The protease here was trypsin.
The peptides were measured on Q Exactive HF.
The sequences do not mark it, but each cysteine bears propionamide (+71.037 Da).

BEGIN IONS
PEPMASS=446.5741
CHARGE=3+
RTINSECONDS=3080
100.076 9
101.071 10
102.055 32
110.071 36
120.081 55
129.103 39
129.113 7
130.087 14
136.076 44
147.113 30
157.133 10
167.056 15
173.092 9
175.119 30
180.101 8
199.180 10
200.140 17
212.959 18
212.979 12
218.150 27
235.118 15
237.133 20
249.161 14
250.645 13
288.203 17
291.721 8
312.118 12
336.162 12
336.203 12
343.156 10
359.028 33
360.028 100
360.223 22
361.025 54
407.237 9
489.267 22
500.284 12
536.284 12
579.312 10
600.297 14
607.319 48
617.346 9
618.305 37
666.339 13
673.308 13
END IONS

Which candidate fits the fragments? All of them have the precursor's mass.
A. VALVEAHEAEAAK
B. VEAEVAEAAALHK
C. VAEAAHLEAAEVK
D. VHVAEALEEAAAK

D: VHVAEALEEAAAK. Series b and y, matched ions: 4 for A, 1 for B, 1 for C and 10 for D.

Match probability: 99%
Assignments: 102.06 -> immonium E, 110.07 -> immonium H, 129.10 -> y(1)-H2O, 130.09 -> y(1)-NH3, 147.11 -> y(1), 200.14 -> y(2)-H2O, 218.15 -> y(2), 237.13 -> b(2), 336.20 -> b(3), 360.22 -> y(4), 407.24 -> b(4), 489.27 -> y(5), 536.28 -> b(5), 600.30 -> y(6)-H2O, 607.32 -> b(6), 618.31 -> y(6)